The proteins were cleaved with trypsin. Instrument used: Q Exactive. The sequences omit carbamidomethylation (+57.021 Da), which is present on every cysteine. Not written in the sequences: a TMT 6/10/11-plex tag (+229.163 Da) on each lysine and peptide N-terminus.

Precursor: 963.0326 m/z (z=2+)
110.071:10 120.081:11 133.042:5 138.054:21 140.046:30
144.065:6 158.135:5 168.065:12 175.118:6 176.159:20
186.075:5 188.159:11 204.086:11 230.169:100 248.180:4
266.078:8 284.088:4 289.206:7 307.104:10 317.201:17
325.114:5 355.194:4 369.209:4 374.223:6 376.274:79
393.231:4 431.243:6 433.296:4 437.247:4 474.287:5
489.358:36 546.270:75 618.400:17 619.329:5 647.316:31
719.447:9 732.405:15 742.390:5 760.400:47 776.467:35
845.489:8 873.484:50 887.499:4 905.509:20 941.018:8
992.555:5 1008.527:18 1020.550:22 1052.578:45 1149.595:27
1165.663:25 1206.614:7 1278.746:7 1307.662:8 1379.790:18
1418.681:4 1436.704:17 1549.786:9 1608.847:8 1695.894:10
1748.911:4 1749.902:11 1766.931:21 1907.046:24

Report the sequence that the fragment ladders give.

The precursor ion (m/z 963.0326, charge 2+) has a neutral mass of 1924.051 Da.

y ions in order from the C-terminus, measured from water plus a proton (19.018):
y1 376.274: +357.256 = K(+229.16)
y2 489.358: +113.084 = L/I
y3 618.400: +129.042 = E
y4 719.447: +101.047 = T
y5 776.467: +57.020 = G
y6 905.509: +129.042 = E
y7 1052.578: +147.069 = F
y8 1165.663: +113.085 = L/I
y9 1278.746: +113.083 = L/I
y10 1379.790: +101.044 = T
y? 1608.847: +229.057 = a gap that could be D + N
What is left from the last y ion to MH+: 316.21 = S with the terminal +229.16

Take a proton (1.007) as the start and read the b series from the N-terminus:
b1 317.201: +316.194 = S with the terminal +229.16
b2 374.223: +57.022 = G
b3 431.243: +57.020 = G
b4 546.270: +115.027 = D
b5 647.316: +101.046 = T
b6 760.400: +113.084 = L/I
b7 873.484: +113.084 = L/I
b8 1020.550: +147.066 = F
b9 1149.595: +129.045 = E
b10 1206.614: +57.019 = G
b11 1307.662: +101.048 = T
b12 1436.704: +129.042 = E
b13 1549.786: +113.082 = L/I
The last b ion falls 357.26 short of MH+ minus water, which corresponds to K(+229.16)

Peptide matched to the spectrum: SGGDTLLFEGTEIK, computed mass 1924.056 Da. Note that the steps do not separate L from I.

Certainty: very strong, 99%
Identified fragments:
  376.274 y1
  489.358 y2
  618.400 y3
  719.447 y4
  776.467 y5
  905.509 y6
  1052.578 y7
  1165.663 y8
  1278.746 y9
  1379.790 y10
  1608.847 y13
  317.201 b1
  374.223 b2
  431.243 b3
  546.270 b4
  647.316 b5
  760.400 b6
  873.484 b7
  1020.550 b8
  1149.595 b9
  1206.614 b10
  1307.662 b11
  1436.704 b12
  1549.786 b13
  887.499 y6-H2O
  742.390 b6-H2O
  1418.681 b12-H2O
  289.206 a1
  732.405 a6
  845.489 a7
  992.555 a8
  120.081 imm(F)
  230.169 intact tag